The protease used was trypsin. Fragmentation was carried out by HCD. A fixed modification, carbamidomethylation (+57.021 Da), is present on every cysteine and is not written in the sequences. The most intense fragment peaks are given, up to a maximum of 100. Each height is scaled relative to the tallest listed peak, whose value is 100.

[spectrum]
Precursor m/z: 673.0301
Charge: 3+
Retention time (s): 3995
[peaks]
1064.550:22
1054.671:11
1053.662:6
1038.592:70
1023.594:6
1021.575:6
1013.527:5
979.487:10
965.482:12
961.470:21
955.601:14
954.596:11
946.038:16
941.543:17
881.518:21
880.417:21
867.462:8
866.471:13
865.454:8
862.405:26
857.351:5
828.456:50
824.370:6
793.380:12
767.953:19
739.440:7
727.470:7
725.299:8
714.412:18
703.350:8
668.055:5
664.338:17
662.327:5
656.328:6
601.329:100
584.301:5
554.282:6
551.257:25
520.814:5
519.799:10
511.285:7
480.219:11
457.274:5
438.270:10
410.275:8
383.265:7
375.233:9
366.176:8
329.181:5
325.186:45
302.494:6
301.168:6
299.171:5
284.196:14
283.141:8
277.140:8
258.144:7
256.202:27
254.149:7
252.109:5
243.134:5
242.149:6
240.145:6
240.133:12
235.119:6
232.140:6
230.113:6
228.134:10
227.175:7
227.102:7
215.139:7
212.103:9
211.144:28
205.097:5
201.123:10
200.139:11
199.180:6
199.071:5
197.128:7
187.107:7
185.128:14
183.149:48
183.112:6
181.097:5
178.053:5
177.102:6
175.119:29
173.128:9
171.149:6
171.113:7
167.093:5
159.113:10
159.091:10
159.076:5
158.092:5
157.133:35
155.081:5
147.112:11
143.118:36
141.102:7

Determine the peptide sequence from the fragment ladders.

The precursor ion at m/z 673.0301 carries charge 3+, so its neutral mass is 2016.068 Da.

y ladder (C-terminus first), start = water + proton (19.018):
y1 175.119: +156.101 = R
y3 375.233: +200.114 = a mass that would fit L/I + S, or T + V
y5 601.329: +226.096 = a mass that would fit E + P
y6 714.412: +113.083 = L/I
y7 828.456: +114.044 = N
y8 941.543: +113.087 = L/I
y9 1038.592: +97.049 = P
MH+ minus the last y ion: 978.48 = unidentified residues

b series, reading in from the N-terminus, initial value a proton (1.007):
b(n) 366.176: +365.169 = unidentified residues
b(n) 480.219: +114.043 = N
b(n) 551.257: +71.038 = A
b(n) 664.338: +113.081 = L/I
b(n) 793.380: +129.042 = E
b(n) 880.417: +87.037 = S
b(n) 979.487: +99.070 = V

Sequence with mass gaps: (365.169 Da)NALESVPLNL(226.096 Da)(200.114 Da)R. Read L as L or I.

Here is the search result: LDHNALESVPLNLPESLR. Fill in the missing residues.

The gap of 365.169 is LDH, calculated 365.170.
The gap of 226.096 is PE, calculated 226.095.
The gap of 200.114 is SL, calculated 200.116.
Peptide mass: 2016.064 Da (calculated).

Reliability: 0.99
Assigned peaks: 158.092 -> y1-NH3; 175.119 -> y1; 201.123 -> a2; 299.171 -> NAL internal; 301.168 -> y5^2+; 325.186 -> PLN internal; 366.176 -> b3; 375.233 -> y3; 438.270 -> PLNL internal; 480.219 -> b4; 511.285 -> y9-NH3^2+; 519.799 -> y9^2+; 551.257 -> b5; 584.301 -> y5-NH3; 601.329 -> y5; 664.338 -> b6; 714.412 -> y6; 793.380 -> b7; 828.456 -> y7; 862.405 -> b8-H2O; 880.417 -> b8; 941.543 -> y8; 961.470 -> b9-H2O; 979.487 -> b9; 1021.575 -> y9-NH3; 1038.592 -> y9